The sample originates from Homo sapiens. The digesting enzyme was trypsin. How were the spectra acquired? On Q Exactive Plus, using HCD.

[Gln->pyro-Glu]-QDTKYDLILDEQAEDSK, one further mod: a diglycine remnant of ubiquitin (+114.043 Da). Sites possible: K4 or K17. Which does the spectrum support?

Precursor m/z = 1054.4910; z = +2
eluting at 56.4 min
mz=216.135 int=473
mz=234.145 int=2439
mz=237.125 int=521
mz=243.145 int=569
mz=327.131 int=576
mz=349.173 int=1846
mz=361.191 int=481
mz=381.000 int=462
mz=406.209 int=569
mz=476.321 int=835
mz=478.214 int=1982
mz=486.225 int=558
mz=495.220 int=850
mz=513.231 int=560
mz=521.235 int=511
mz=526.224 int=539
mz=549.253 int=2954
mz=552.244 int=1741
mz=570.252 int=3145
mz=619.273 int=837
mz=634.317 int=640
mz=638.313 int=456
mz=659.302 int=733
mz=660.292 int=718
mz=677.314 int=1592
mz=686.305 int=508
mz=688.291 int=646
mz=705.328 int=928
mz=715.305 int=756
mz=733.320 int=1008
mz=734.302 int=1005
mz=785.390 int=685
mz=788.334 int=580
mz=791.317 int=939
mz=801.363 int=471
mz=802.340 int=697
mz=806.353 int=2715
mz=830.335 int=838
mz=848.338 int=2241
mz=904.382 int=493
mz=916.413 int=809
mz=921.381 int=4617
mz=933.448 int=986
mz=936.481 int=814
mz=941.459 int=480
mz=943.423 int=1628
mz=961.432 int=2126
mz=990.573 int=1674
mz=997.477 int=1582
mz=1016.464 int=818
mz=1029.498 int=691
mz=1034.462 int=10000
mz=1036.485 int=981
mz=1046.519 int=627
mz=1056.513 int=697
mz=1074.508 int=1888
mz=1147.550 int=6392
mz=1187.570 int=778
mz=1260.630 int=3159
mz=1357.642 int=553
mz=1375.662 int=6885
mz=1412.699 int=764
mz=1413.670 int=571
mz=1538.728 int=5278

K4 bears the modification, and the peptide is [Gln->pyro-Glu]-QDTK[GG]YDLILDEQAEDSK. Take y9 at 1034.462, y10 at 1147.550 and y12 at 1375.662: this evidence fits K4 and not K17.

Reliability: 0.99
Ions assigned:
234.145,y2 +SK
349.173,y3 +D
478.214,y4 +E
549.253,y5 +A
677.314,y6 +Q
806.353,y7 +E
921.381,y8 +D
1034.462,y9 +L
1147.550,y10 +I
1260.630,y11 +L
1375.662,y12 +D
1538.728,y13 +Y
941.459,y15 2+ +TK[GG]
570.252,b4
733.320,b5 +Y
848.338,b6 +D
961.432,b7 +L
1074.508,b8 +I
216.135,y2-H2O
659.302,y6-H2O
660.292,y6-NH3
788.334,y7-H2O
1016.464,y9-H2O
1357.642,y12-H2O
552.244,b4-H2O
715.305,b5-H2O
830.335,b6-H2O
943.423,b7-H2O
1056.513,b8-H2O
1413.670,b11-H2O
1046.519,a8
406.209,K[GG]Y internal
521.235,K[GG]YD internal
634.317,K[GG]YDL internal